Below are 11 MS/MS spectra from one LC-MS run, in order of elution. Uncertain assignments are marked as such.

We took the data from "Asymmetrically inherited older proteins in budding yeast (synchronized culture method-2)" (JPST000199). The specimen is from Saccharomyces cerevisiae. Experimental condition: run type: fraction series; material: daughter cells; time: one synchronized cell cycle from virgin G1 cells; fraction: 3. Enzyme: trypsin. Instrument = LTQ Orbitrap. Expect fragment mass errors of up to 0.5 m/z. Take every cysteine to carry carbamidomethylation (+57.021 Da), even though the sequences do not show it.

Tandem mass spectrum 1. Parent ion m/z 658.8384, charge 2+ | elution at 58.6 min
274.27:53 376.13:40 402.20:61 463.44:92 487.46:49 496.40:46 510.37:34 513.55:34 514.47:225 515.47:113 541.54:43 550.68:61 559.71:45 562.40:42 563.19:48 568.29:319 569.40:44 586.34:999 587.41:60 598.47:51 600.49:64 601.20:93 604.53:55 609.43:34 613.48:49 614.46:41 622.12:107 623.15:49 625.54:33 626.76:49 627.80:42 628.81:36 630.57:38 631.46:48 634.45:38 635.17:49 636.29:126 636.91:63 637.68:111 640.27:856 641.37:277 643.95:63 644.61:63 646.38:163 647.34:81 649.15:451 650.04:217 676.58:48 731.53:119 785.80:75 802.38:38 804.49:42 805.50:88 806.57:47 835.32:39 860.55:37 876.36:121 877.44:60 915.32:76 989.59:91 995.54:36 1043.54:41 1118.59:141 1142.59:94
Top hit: VVEEESELQVR
How sure: firm, 99%
Theoretical neutral mass: 1315.6620 Da
Precursor error: +0.2 ppm
Annotated peaks:
274.27 y(2)
731.53 y(6)
860.55 y(7)
989.59 y(8)
1118.59 y(9)
609.43 y(10)(2+)
586.34 b(5)
802.38 b(7)
1043.54 b(9)
1142.59 b(10)
568.29 b(5)-H2O
569.40 b(5)-H2O M+1
587.41 b(5) M+1

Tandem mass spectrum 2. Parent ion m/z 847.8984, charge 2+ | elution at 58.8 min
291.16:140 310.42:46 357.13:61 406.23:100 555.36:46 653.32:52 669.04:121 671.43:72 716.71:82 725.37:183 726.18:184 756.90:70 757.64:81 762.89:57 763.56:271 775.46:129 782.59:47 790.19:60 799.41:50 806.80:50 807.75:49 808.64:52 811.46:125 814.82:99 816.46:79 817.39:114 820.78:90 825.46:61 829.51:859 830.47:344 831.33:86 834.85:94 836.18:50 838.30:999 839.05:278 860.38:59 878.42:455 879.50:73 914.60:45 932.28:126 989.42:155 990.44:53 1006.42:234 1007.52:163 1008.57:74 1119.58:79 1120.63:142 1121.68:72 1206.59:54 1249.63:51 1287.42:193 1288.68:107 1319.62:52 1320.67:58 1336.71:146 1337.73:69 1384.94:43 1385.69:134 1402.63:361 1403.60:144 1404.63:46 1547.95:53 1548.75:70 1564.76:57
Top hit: TSGENSIQDPQEVYK
How sure: firm, 99%
Theoretical neutral mass: 1693.7795 Da
Precursor error: +1.6 ppm
Annotated peaks:
310.42 y(2)
763.56 y(6)
878.42 y(7)
1006.42 y(8)
1119.58 y(9)
1206.59 y(10)
1320.67 y(11)
725.37 y(12)(2+)
817.39 b(8)
932.28 b(9)
1385.69 b(13)
1548.75 b(14)
860.38 y(7)-H2O
989.42 y(8)-NH3
357.13 b(4)-H2O
671.43 b(7)-H2O
799.41 b(8)-H2O
879.50 y(7) M+1
990.44 y(8)-NH3 M+1
1007.52 y(8) M+1

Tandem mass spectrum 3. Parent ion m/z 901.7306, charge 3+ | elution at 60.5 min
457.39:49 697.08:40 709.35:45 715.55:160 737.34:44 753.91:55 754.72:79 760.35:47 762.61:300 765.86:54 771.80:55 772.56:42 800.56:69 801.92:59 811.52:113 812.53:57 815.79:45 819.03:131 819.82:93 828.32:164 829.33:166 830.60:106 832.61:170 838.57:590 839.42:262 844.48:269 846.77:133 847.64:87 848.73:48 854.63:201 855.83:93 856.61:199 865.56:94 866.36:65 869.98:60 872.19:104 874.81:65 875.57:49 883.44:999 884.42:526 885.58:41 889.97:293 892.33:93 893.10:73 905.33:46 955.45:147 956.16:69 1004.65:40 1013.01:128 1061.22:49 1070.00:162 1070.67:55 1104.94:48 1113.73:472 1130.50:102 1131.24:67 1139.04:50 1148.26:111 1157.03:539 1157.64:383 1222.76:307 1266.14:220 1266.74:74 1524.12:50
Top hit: TASMSSNDTTAINDYDTTNDKNPAR
How sure: firm, 99%
Theoretical neutral mass: 2702.1726 Da
Precursor error: -1.0 ppm
Annotated peaks:
457.39 y(4)
762.61 y(13)(2+)
819.03 y(14)(2+)
854.63 y(15)(2+)
955.45 y(17)(2+)
1013.01 y(18)(2+)
1070.00 y(19)(2+)
1113.73 y(20)(2+)
1157.03 y(21)(2+)
771.80 y(21)(3+)
1222.76 y(22)(2+)
1266.14 y(23)(2+)
1148.26 y(21)-H2O(2+)
838.57 y(23)-H2O(3+)
844.48 b(16)(2+) or y(23)(3+)

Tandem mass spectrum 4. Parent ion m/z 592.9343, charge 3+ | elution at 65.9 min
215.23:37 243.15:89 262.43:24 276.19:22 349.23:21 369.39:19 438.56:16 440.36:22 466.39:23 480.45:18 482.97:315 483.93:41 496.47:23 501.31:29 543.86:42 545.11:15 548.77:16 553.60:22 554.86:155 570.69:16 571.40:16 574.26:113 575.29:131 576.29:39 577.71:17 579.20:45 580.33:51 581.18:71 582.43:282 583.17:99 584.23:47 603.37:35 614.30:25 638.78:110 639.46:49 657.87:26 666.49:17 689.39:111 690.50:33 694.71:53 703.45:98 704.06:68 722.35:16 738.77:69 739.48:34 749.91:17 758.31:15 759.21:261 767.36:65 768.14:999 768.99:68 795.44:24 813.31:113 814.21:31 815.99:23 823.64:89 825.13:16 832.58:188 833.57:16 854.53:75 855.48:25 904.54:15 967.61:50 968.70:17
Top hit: IEEELGDDCIYAGHR
How sure: firm, 99%
Theoretical neutral mass: 1775.7785 Da
Precursor error: +1.5 ppm
Annotated peaks:
440.36 y(4)
603.37 y(5)
496.47 y(8)(2+)
582.43 y(10)(2+)
638.78 y(11)(2+)
703.45 y(12)(2+)
768.14 y(13)(2+)
832.58 y(14)(2+)
243.15 b(2)
501.31 b(4)
614.30 b(5)
215.23 a(2)
759.21 y(13)-H2O(2+) or y(13)-NH3(2+)

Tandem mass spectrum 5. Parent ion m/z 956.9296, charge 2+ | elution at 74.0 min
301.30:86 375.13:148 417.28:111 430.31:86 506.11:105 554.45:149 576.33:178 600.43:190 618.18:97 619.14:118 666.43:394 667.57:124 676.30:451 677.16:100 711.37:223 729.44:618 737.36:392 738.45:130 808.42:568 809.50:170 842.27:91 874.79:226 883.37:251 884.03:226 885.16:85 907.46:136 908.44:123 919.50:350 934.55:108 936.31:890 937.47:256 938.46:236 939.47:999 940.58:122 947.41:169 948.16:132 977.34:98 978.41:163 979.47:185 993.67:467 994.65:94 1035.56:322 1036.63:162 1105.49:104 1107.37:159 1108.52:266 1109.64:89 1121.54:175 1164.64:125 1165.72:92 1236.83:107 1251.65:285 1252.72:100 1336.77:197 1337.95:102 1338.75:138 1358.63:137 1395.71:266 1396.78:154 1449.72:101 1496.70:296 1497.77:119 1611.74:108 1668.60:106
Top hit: FPGDTGSSEVQAACMTVR
How sure: firm, 99%
Theoretical neutral mass: 1911.8455 Da
Precursor error: -0.4 ppm
Annotated peaks:
375.13 y(3)
666.43 y(5)
737.36 y(6)
808.42 y(7)
936.31 y(8)
1035.56 y(9)
1164.64 y(10)
1251.65 y(11)
1338.75 y(12)
1395.71 y(13)
1496.70 y(14)
1611.74 y(15)
883.37 y(17)(2+)
417.28 b(4)
977.34 b(10)
1105.49 b(11)
919.50 y(8)-NH3
948.16 p-H2O(2+)
667.57 y(5) M+1
738.45 y(6) M+1
809.50 y(7) M+1
937.47 y(8) M+1
1036.63 y(9) M+1
1165.72 y(10) M+1
1252.72 y(11) M+1
1396.78 y(13) M+1
1497.77 y(14) M+1

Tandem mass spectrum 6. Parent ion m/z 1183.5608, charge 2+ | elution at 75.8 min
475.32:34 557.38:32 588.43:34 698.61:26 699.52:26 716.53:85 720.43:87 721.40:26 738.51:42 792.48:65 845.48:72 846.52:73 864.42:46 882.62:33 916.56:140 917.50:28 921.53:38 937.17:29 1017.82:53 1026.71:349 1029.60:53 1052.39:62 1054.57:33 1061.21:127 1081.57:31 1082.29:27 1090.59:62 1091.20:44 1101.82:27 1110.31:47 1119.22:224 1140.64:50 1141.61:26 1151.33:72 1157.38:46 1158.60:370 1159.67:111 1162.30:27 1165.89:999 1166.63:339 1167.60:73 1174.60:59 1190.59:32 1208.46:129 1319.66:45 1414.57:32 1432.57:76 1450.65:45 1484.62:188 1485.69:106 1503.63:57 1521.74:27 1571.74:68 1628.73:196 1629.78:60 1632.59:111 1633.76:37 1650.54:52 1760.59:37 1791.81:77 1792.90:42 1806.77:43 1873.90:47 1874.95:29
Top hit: EGKPYYGSPNDEIAEQINDVK
How sure: firm, 99%
Theoretical neutral mass: 2365.1074 Da
Precursor error: -0.1 ppm
Annotated peaks:
475.32 y(4)
588.43 y(5)
716.53 y(6)
845.48 y(7)
916.56 y(8)
1029.60 y(9)
1158.60 y(10)
1484.62 y(13)
1571.74 y(14)
1628.73 y(15)
1791.81 y(16)
1026.71 y(18)(2+)
1090.59 y(19)(2+)
1119.22 y(20)(2+)
1208.46 b(11)
1450.65 b(13)
1521.74 b(14)
1061.21 b(19)(2+)
1140.64 y(10)-H2O
557.38 b(5)-H2O
720.43 b(6)-H2O
864.42 b(8)-H2O
1190.59 b(11)-H2O
1319.66 b(12)-H2O
1432.57 b(13)-H2O
1503.63 b(14)-H2O
1632.59 b(15)-H2O
1873.90 b(17)-H2O
1174.60 p-H2O(2+)
917.50 y(8) M+1
1159.67 y(10) M+1
1485.69 y(13) M+1
1629.78 y(15) M+1
1792.90 y(16) M+1

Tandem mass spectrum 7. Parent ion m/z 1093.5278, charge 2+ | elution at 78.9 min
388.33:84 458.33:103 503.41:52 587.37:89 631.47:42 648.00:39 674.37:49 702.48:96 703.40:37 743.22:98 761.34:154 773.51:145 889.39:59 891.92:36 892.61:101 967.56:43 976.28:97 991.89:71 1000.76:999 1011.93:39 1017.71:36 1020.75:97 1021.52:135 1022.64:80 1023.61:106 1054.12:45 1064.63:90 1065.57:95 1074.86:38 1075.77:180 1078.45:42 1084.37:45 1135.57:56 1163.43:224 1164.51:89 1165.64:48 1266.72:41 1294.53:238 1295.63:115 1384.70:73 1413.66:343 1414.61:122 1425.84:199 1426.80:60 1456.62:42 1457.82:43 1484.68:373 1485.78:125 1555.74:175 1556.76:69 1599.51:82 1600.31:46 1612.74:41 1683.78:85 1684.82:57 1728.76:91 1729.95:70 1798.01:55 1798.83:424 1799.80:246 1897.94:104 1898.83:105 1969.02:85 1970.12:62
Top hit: LFENEKMFFKVFNM[+15.9949]MSK
How sure: tentative, 55%
Alternatives: LFENEKMFFKVFNMM[+15.9949]SK (speculative, 35%)
Localization is not certain.
Annotated peaks, taking the likeliest candidate:
773.51 y(6)
1000.76 y(8)
1294.53 y(10)
648.00 y(10)(2+)
1425.84 y(11)
761.34 b(6)
892.61 b(7)
1413.66 b(11)
1020.75 b(16)(2+)
1021.52 b(8)-H2O
1295.63 y(10) M+1
1414.61 b(11) M+1
1426.80 y(11) M+1

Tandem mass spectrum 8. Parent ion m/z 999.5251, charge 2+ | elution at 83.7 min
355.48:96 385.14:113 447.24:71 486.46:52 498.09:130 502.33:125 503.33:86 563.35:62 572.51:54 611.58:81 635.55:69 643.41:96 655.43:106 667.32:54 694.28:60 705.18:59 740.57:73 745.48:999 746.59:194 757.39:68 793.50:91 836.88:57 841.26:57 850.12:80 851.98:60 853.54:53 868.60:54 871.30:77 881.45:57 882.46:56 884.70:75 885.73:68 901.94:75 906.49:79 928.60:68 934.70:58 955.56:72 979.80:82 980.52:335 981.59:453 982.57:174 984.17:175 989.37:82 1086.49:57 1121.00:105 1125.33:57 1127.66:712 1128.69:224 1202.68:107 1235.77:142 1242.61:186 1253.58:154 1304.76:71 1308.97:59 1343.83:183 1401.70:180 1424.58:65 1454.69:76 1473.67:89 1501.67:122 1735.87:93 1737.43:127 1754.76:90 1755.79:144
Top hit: AEVIIETDGPIDPFKEPK
How sure: good, 90%
Theoretical neutral mass: 1997.0357 Da
Precursor error: -0.0 ppm
Annotated peaks:
745.48 y(6)
1127.66 y(10)
1242.61 y(11)
1343.83 y(12)
793.50 y(14)(2+)
850.12 y(15)(2+)
655.43 b(6)
928.60 b(9)
1253.58 b(12)
955.56 y(8)-H2O
1454.69 y(13)-H2O
853.54 b(8)-H2O
1235.77 b(12)-H2O
746.59 y(6) M+1
1128.69 y(10) M+1

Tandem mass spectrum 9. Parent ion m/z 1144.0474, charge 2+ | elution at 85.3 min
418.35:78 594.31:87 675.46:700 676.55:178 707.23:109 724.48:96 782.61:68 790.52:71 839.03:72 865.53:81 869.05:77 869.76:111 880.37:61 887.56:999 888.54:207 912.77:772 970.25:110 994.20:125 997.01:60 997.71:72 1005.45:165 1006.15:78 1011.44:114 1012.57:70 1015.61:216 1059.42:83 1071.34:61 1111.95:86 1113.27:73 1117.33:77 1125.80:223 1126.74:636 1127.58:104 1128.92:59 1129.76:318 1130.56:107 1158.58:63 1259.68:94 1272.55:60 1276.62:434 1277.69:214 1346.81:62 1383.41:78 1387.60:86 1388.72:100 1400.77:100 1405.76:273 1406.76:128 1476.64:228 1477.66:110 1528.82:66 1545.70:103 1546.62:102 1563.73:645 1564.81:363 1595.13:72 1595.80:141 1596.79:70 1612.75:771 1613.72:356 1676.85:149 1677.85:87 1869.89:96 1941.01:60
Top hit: NYADFISAEFNKPDGTVAEAK
How sure: firm, 99%
Theoretical neutral mass: 2286.0804 Da
Precursor error: -0.1 ppm
Annotated peaks:
418.35 y(4)
675.46 y(7)
790.52 y(8)
887.56 y(9)
1015.61 y(10)
1129.76 y(11)
1276.62 y(12)
1405.76 y(13)
1476.64 y(14)
1563.73 y(15)
782.61 y(15)(2+)
1676.85 y(16)
839.03 y(16)(2+)
912.77 y(17)(2+)
970.25 y(18)(2+)
1005.45 y(19)(2+)
724.48 b(6)
1011.44 b(9)
1158.58 b(10)
1272.55 b(11)
1400.77 b(12)
1612.75 b(14)
1869.89 b(17)
1941.01 b(18)
997.71 y(10)-H2O
1259.68 y(12)-NH3
1387.60 y(13)-H2O
1388.72 y(13)-NH3
1545.70 y(15)-H2O
594.31 b(5)-NH3
707.23 b(6)-NH3
865.53 b(8)-NH3
1595.80 b(14)-NH3
676.55 y(7) M+1
888.54 y(9) M+1
1012.57 b(9) M+1
1130.56 y(11) M+1
1277.69 y(12) M+1
1406.76 y(13) M+1
1477.66 y(14) M+1
1546.62 y(15)-H2O M+1
1564.81 y(15) M+1
1596.79 b(14)-NH3 M+1
1613.72 b(14) M+1
1677.85 y(16) M+1

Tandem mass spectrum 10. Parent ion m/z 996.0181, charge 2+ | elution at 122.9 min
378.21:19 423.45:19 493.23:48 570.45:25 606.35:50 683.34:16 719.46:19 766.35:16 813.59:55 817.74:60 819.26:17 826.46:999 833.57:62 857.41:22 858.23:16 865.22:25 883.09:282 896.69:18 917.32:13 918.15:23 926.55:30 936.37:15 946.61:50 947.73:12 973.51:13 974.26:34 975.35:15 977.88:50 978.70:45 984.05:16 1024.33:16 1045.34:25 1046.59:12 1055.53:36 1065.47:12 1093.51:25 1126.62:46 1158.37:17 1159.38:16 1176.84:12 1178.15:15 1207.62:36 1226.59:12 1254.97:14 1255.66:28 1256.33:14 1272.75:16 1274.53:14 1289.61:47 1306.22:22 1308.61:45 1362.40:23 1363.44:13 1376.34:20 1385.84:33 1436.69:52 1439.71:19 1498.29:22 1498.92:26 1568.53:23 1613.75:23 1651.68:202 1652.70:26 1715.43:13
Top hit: IIIPDMTNFLNILDCAK
How sure: firm, 99%
Theoretical neutral mass: 1990.0268 Da
Precursor error: -2.6 ppm
Annotated peaks:
378.21 y(3)
493.23 y(4)
606.35 y(5)
719.46 y(6)
833.57 y(7)
946.61 y(8)
1093.51 y(9)
1207.62 y(10)
1308.61 y(11)
1651.68 y(14)
826.46 y(14)(2+)
883.09 y(15)(2+)
1272.75 b(11)
1385.84 b(12)
1498.92 b(13)
1255.66 b(11)-NH3
947.73 y(8) M+1
1652.70 y(14) M+1

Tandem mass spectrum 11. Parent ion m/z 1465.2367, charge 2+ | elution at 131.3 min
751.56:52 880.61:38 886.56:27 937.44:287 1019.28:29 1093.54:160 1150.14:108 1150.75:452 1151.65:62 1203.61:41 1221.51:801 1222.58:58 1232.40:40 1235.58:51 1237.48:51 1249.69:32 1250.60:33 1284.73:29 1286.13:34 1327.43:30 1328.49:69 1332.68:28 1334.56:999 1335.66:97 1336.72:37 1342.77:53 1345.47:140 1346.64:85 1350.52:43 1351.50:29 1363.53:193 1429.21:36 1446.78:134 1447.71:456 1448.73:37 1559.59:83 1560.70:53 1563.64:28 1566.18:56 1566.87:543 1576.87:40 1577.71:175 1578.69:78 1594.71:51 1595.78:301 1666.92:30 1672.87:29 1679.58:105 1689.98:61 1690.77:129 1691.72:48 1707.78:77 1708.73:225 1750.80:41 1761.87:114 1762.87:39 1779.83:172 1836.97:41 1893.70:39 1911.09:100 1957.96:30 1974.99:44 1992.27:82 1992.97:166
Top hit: RFLDIKIFSENETNEHVFNSQSFK
How sure: fair, 70%
Alternatives: STGSYIAGTNGTSNGLIPM[+15.9949]IRVFNNTAR isolated at M+1 (speculative, 10%); something else (speculative, 20%)
More than one peptide fits the precursor and some of the fragments.
Annotated peaks, taking the likeliest candidate:
1093.54 y(9)
1566.87 y(13)
886.56 b(7)
1249.69 b(10)
1363.53 b(11)
1707.78 b(14)
1836.97 b(15)
1576.87 b(13)-NH3
1689.98 b(14)-H2O
1690.77 b(14)-NH3
1691.72 b(14)-NH3 M+1